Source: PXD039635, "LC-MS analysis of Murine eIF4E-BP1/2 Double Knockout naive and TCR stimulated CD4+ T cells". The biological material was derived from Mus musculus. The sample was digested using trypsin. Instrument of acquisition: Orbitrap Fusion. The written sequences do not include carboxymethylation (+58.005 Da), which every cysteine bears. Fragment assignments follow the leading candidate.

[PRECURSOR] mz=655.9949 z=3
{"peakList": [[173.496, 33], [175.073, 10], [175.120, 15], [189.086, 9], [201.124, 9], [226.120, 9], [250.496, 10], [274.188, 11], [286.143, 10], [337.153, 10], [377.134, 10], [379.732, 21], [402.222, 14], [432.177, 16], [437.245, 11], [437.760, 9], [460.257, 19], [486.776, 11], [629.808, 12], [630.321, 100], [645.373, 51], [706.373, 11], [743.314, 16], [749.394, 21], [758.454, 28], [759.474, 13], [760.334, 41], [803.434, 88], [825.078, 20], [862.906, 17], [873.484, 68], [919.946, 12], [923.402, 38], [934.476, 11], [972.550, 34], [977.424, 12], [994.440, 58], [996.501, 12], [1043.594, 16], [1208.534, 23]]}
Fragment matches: 460.257 is y(4)+, 645.373 is y(6)+, 758.454 is y(7)+, 379.732 is y(7)++, 873.484 is y(8)+, 437.245 is y(8)++, 972.550 is y(9)+, 486.776 is y(9)++, 1043.594 is y(10)+, 862.906 is y(15)++, 760.334 is b(6)+, 923.402 is b(7)+, 994.440 is b(8)+, 1208.534 is b(10)+, 201.124 is y(2)-NH3+, 743.314 is b(6)-NH3+, 977.424 is b(8)-NH3+, 286.143 is internal-AVD
Peptide matches:
  KLENCNYAVDLGKNQAK	99%
PTMs: only the fixed ones
Molecular formula: C83H136N24O29S
Calculated mass: 1964.9626 Da
Precursor mass error: +0.2 ppm
Bonds covered: 8 of 16
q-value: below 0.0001
Protein match: Plastin-2 (Lcp1, Q61233)
Protein positions: 456-472
Taxon: Mus musculus
Precursor neutral mass: 1964.963 Da
Stretches of unproven order: K1-L2, E3-N6, G12-K13, N14-K17